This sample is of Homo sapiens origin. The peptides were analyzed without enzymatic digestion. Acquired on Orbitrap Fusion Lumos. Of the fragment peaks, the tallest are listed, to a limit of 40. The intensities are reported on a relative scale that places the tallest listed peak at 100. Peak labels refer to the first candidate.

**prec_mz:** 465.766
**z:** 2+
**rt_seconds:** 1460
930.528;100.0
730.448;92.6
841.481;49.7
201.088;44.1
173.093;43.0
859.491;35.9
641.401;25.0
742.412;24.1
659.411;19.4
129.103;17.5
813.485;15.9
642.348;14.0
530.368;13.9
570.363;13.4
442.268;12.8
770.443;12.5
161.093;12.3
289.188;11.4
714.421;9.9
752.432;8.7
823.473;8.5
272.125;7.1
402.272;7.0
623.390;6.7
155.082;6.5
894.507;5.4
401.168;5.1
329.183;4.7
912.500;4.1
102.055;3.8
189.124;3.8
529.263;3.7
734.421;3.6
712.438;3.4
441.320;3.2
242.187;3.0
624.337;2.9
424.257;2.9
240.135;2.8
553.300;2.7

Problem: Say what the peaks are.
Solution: 102.06 (immonium E), 161.09 (y2), 173.09 (a2), 201.09 (b2), 242.19 (KI internal), 272.13 (b3), 289.19 (y3), 329.18 (AEK internal), 401.17 (b4), 402.27 (y4), 441.32 (KIKA internal), 442.27 (AEKI internal), 529.26 (b5), 530.37 (y5), 624.34 (b6-H2O), 641.40 (y6-H2O), 642.35 (b6), 659.41 (y6), 712.44 (y7-H2O), 730.45 (y7), 752.43 (b7-H2O), 770.44 (b7), 813.49 (a8), 823.47 (b8-H2O), 841.48 (b8), 859.49 (y8), 930.53 (parent)

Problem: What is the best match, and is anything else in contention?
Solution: AEAEKIKAA 99%

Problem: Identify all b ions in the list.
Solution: b2, b3, b4, b5, b6, b7 and b8.

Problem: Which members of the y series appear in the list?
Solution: y2, y3, y4, y5, y6, y7 and y8.

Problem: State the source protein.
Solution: Large ribosomal subunit protein bL12m (MRPL12, P52815), residues 179 to 187.